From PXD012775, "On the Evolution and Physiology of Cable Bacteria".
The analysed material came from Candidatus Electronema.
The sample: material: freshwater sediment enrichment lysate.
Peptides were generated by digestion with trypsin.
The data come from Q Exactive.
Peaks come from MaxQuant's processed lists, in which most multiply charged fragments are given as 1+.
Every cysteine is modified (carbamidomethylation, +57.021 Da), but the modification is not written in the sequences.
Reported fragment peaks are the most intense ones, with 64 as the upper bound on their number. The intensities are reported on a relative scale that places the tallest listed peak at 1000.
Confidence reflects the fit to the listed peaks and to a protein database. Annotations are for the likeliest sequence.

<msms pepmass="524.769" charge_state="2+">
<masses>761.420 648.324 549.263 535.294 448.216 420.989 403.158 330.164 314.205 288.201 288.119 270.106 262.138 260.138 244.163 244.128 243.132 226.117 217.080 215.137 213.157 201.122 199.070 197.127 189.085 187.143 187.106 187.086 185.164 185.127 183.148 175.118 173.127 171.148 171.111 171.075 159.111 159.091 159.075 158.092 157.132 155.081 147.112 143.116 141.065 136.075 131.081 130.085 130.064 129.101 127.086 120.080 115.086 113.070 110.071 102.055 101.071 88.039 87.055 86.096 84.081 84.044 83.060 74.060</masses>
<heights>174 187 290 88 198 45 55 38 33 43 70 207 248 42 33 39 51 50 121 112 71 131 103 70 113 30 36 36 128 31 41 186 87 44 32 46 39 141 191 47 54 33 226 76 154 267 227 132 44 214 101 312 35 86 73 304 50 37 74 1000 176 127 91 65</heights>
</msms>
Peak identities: 147.112 y1 +K, 262.138 y2 +D, 448.216 y3 +W, 549.263 y4 +T, 648.324 y5 +V, 761.420 y6 +L, 159.075 b2 +AS, 288.119 b3 +E, 129.101 y1-H2O, 130.085 y1-NH3, 244.128 y2-H2O, 141.065 b2-H2O, 270.106 b3-H2O, 131.081 a2, 173.127 internal VT-CO, 185.164 internal LV-CO, 189.085 internal SE-CO, 199.070 internal SE-H2O, 201.122 internal VT, 213.157 internal LV, 215.137 internal EL-CO, 217.080 internal SE, 243.132 internal EL, 314.205 internal LVT, 330.164 internal SEL, 403.158 internal TWD, 74.060 T immonium, 84.044 E-H2O immonium, 84.081 K-NH3 immonium, 86.096 L/I immonium, 88.039 D immonium, 102.055 E immonium, 159.091 W immonium
Candidate sequences:
1. ASELVTWDK, probability 99%
Mods: none | Theoretical neutral mass: 1047.5237 Da | Matched intensity: 71% | Bonds covered: 7 of 8 | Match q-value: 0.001 | Protein: Acetyl-coenzyme A synthetase (acsA, A0A521FZI6) | Protein positions: 55-63 | Precursor neutral mass: 1047.523 Da | Order not fixed by the main ion series: A1-S2